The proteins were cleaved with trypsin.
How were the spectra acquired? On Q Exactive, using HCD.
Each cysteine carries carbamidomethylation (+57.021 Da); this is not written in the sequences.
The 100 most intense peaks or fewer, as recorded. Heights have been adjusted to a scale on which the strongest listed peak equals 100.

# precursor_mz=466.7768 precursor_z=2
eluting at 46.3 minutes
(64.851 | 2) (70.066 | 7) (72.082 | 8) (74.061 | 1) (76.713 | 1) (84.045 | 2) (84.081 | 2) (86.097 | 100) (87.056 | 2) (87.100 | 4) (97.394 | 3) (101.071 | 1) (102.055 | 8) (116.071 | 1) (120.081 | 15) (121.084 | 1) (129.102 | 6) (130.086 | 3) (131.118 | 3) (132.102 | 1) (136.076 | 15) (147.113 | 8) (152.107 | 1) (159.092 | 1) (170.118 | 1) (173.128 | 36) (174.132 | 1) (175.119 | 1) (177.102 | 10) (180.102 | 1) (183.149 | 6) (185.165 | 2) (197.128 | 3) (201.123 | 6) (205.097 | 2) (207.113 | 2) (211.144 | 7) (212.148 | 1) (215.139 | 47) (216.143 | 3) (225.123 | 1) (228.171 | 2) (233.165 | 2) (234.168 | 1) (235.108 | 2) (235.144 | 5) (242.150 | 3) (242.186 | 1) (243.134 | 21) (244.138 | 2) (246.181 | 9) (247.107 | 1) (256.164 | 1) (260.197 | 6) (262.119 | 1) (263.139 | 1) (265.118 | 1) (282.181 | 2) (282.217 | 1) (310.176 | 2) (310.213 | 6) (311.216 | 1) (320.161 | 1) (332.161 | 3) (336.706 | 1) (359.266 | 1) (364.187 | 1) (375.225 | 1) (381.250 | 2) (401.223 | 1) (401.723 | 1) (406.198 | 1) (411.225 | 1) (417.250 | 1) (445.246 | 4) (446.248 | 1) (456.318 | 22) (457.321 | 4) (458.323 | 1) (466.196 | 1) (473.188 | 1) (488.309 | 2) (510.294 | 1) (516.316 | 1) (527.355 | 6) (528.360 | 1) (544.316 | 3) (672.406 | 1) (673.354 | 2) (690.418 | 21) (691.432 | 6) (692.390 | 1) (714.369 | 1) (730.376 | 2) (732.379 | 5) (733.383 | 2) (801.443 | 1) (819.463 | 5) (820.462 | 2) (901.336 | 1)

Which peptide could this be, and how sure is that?
LEYAPIVK [99%]

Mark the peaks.
70.066 [immonium P], 72.082 [immonium V], 84.045 [immonium E-H2O], 84.081 [immonium K-NH3], 86.097 [immonium L/I], 87.100 [immonium L/I isotope], 102.055 [immonium E], 129.102 [y1-H2O], 130.086 [y1-NH3], 136.076 [immonium Y], 147.113 [y1], 183.149 [PI-CO internal], 207.113 [YA-CO internal], 211.144 [PI internal], 212.148 [PI internal isotope], 215.139 [a2], 216.143 [a2 isotope], 225.123 [b2-H2O], 228.171 [y2-H2O], 235.108 [YA internal], 243.134 [b2], 244.138 [b2 isotope], 246.181 [y2], 282.181 [API internal], 310.213 [PIV internal], 311.216 [PIV internal isotope], 332.161 [YAP internal], 359.266 [y3], 381.250 [APIV internal], 401.723 [y7-NH3++], 406.198 [b3], 445.246 [YAPI internal], 446.248 [YAPI internal isotope], 456.318 [y4], 457.321 [y4 isotope], 458.323 [y4 2nd isotope], 527.355 [y5], 528.360 [y5 isotope], 690.418 [y6], 801.443 [y7-H2O], 819.463 [y7], 820.462 [y7 isotope]

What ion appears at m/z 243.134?
Ion b2 is the peak at m/z 243.134: the first 2 residues (LE), charge 1+.

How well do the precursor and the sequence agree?
The computed m/z is 466.7762; the error is therefore +1.3 ppm.

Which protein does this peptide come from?
ZP domain-containing protein (PLOB_00047135, A0ABN8PSH2), residues 147 to 154.